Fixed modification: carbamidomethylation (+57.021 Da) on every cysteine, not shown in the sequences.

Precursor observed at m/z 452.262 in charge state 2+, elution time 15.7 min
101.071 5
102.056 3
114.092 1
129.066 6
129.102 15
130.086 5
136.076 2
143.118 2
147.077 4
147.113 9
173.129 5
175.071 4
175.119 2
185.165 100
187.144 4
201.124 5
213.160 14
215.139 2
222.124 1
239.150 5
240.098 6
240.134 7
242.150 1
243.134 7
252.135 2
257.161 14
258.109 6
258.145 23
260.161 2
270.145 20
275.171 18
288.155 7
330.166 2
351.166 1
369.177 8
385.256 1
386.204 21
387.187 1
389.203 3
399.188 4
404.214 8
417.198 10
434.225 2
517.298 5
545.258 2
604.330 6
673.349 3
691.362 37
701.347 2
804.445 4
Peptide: VISSIEQK, very high
PTMs: none | Intensity explained: 87% | Bond coverage: 7 of 7 | Order taken from the database: none
Assigned peaks: 147.113 -> y1 | 275.171 -> y2 | 404.214 -> y3 | 517.298 -> y4 | 604.330 -> y5 | 691.362 -> y6 | 804.445 -> y7 | 213.160 -> b2 | 129.102 -> y1-H2O | 130.086 -> y1-NH3 | 257.161 -> y2-H2O | 258.145 -> y2-NH3 | 386.204 -> y3-H2O | 387.187 -> y3-NH3 | 673.349 -> y6-H2O | 185.165 -> a2 | 147.077 -> int(SS-CO) | 173.129 -> int(IS-CO) | 175.071 -> int(SS) | 201.124 -> int(IS) | 215.139 -> int(IE-CO) | 240.098 -> int(EQ-H2O) | 243.134 -> int(IE) | 258.109 -> int(EQ) | 270.145 -> int(ISS-H2O) | 288.155 -> int(ISS) | 330.166 -> int(SIE) | 417.198 -> int(SSIE) | 101.071 -> immonium Q | 102.056 -> immonium E

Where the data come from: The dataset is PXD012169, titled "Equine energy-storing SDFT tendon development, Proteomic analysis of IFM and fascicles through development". The specimen is from Equus caballus. Conditions of this sample: material: superficial digital flexor tendon interfascicular matrix; time: foetus (6-9 months gestation). The proteins were cleaved with trypsin. Acquired on Q Exactive.